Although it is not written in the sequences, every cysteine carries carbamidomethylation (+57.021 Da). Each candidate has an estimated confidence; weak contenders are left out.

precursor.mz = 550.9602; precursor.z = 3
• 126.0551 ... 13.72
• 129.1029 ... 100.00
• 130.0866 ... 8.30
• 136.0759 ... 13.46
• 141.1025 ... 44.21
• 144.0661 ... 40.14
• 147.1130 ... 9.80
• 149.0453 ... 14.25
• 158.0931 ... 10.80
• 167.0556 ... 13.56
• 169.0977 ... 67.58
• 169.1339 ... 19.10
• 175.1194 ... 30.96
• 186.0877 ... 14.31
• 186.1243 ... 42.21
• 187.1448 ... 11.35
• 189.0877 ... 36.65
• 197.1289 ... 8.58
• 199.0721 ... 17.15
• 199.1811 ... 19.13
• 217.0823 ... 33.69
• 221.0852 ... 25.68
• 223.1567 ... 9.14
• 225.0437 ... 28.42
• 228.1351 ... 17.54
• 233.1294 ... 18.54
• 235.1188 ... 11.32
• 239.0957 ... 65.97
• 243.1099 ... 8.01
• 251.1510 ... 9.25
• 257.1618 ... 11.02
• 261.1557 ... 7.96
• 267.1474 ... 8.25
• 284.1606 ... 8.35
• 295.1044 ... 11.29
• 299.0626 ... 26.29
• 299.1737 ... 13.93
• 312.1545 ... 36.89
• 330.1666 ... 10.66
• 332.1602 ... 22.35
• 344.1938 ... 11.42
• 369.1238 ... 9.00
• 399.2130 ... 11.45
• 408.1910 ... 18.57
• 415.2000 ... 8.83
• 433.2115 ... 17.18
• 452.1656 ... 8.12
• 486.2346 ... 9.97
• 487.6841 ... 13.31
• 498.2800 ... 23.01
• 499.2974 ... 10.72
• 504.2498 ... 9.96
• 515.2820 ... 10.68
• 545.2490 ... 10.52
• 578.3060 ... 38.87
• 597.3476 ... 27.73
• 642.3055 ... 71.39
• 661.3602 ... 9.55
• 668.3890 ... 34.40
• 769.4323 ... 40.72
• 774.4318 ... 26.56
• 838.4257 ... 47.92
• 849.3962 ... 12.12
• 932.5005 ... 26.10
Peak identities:
129.1029  y1-H2O
642.3055  y5
838.4257  y7
578.3060  y5-CH4SO
312.1545  b3-H2O
189.0877  a2
217.0823  b2
774.4318  y7-CH4SO
408.1910  y3
199.0721  b2-H2O
299.1737  int LNA
344.1938  y3-CH4SO
257.1618  int AGK
330.1666  b3
545.2490  y4
147.1130  y1
661.3602  y12++
130.0866  y1-NH3
243.1099  int NAG
261.1557  y2
Best candidate: DTILNAGKPVPHM[+15.9949]NK (confidence 99%)
Chemical formula: C71H119N21O22S
Precursor mass error: +1.7 ppm
Matched intensity: 37%
Bond coverage: 8 of 14
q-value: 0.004

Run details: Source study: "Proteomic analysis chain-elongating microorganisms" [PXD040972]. Proteolytic enzyme: trypsin. Note that the data were acquired on Q Exactive with HCD fragmentation.